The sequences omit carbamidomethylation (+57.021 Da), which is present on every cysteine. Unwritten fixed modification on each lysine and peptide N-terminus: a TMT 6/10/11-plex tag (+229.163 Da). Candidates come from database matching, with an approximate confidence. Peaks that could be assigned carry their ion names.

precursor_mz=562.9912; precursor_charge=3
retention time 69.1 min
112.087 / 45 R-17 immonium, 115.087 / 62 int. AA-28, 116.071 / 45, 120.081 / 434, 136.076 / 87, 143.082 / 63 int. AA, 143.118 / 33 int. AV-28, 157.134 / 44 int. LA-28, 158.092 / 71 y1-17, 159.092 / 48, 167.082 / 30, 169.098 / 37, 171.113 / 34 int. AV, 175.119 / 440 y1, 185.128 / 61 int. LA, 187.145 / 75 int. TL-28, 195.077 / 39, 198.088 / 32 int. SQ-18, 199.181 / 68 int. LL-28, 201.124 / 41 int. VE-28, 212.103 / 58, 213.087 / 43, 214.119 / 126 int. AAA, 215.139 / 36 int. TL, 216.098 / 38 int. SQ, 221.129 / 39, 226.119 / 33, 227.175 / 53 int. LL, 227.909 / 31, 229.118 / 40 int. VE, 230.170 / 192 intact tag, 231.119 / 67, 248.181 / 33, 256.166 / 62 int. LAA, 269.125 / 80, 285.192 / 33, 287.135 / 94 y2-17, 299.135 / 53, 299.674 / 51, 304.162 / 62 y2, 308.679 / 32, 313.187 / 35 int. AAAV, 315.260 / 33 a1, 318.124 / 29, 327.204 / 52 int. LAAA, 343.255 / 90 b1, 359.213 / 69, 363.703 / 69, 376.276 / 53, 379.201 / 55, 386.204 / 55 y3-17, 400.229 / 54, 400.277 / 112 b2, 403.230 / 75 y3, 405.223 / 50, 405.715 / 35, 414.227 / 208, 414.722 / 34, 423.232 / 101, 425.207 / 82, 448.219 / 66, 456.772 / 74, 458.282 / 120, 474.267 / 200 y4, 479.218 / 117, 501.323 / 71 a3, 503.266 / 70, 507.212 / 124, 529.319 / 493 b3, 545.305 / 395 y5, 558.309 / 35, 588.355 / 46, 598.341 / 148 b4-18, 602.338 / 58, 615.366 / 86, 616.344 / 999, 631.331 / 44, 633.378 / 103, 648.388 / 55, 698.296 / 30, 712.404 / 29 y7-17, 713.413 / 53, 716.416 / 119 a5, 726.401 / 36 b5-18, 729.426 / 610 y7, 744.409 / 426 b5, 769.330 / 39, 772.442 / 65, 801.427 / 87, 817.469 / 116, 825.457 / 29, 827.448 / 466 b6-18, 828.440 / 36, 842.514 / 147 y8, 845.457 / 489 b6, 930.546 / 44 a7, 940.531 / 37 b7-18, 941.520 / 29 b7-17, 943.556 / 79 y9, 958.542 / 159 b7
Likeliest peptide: LGESQTLLAAAVER [confident]
Theoretical neutral mass: 1685.9515 Da; Cleavages seen: 11 of 13; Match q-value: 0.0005

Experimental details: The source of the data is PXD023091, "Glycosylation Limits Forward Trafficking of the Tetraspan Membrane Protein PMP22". The material is from Homo sapiens. Conditions of this sample: strain: HEK293; material: cell lysate; treatment: anti-myc co-immunoprecipitation (PMP22 bait); extract: anti-myc immunoprecipitate; method: TMT 6-plex, MudPIT LC-MS/MS. The proteins had been digested by trypsin. How were the ions fragmented? By HCD.